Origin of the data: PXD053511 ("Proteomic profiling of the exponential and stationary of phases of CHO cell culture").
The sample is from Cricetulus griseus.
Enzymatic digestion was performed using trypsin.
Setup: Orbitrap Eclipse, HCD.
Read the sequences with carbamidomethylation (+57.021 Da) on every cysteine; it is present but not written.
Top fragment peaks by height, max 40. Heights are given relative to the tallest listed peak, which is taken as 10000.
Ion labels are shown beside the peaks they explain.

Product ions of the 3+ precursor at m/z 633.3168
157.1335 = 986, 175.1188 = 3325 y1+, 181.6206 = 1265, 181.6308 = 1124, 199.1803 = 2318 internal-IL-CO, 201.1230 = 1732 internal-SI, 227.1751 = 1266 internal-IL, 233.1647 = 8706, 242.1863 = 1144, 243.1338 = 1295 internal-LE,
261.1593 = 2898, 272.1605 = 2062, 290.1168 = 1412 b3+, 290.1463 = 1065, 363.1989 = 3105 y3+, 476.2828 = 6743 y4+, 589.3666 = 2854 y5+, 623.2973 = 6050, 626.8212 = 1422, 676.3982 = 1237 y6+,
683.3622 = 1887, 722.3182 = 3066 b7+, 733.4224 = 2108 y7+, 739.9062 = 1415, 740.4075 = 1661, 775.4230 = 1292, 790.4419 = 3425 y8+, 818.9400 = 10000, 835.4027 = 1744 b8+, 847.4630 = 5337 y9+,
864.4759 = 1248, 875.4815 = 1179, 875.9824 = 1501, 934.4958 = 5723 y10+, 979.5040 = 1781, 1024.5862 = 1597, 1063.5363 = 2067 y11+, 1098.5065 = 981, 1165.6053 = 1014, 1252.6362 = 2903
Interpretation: TGMVDFALESGGGSILSTR
Assignment confidence: firm
Modifications: none
Monoisotopic mass: 1896.9251 Da
Backbone bonds with an ion: 12 of 18
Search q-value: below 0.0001
Precursor neutral mass: 1896.929 Da
Order taken from the database: T1-M3, V4-A7, S17-T18